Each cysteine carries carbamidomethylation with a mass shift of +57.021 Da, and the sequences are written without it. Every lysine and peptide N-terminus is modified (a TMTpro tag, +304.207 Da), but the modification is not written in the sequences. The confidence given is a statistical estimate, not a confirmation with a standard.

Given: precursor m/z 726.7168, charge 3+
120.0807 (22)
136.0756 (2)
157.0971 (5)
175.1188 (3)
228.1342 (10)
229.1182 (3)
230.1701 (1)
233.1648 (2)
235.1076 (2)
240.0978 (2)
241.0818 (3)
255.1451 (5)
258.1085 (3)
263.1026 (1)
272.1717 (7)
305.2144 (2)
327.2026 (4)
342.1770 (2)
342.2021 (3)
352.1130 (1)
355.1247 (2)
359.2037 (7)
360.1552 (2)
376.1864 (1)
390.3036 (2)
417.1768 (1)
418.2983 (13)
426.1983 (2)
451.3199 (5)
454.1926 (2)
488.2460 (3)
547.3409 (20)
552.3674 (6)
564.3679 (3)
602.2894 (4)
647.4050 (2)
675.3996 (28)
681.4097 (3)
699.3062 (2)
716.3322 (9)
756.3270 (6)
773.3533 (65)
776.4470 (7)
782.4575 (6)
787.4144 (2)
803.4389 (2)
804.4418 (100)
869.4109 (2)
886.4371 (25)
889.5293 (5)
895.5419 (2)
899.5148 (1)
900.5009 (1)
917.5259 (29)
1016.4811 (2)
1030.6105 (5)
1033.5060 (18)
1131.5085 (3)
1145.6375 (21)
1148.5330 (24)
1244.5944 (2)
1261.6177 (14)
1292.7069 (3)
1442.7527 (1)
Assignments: {"175.1188": "y1", "272.1717": "y2", "359.2037": "y3", "488.2460": "y4", "602.2894": "y5", "716.3322": "y6", "773.3533": "y7", "886.4371": "y8", "1033.5060": "y9", "1148.5330": "y10", "1261.6177": "y11", "418.2983": "b1", "547.3409": "b2", "675.3996": "b3", "804.4418": "b4", "917.5259": "b5", "1030.6105": "b6", "1145.6375": "b7", "1292.7069": "b8", "255.1451": "y2-NH3", "342.1770": "y3-NH3", "699.3062": "y6-NH3", "756.3270": "y7-NH3", "869.4109": "y8-NH3", "1016.4811": "y9-NH3", "1131.5085": "y10-NH3", "1244.5944": "y11-NH3", "787.4144": "b4-NH3", "899.5148": "b5-H2O", "900.5009": "b5-NH3", "390.3036": "a1", "647.4050": "a3", "776.4470": "a4", "889.5293": "a5", "229.1182": "int. LD", "235.1076": "int. DF-CO", "240.0978": "int. EQ-H2O", "258.1085": "int. EQ", "263.1026": "int. DF", "342.2021": "int. ILD", "376.1864": "int. LDF", "120.0807": "imm(F)", "305.2144": "tag ion"}
ID: LEQEILDFIGNNESPR - 0.99
Modifications: only the fixed ones; Error: -0.2 ppm; Bond coverage: 15 of 15; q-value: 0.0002; Source protein: R3H domain containing 1 (R3hdm1, F1LNT3)

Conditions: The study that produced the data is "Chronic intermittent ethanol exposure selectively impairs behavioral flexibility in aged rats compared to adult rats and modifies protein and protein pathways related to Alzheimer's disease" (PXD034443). The sample was sourced from Rattus norvegicus. The sample: material: hippocampus; time: young adult (8 weeks old at start); tmt mix: ethanol gavage and water gavage rats; fraction: 22. Digestion protease: trypsin. The spectra were recorded on Q Exactive HF.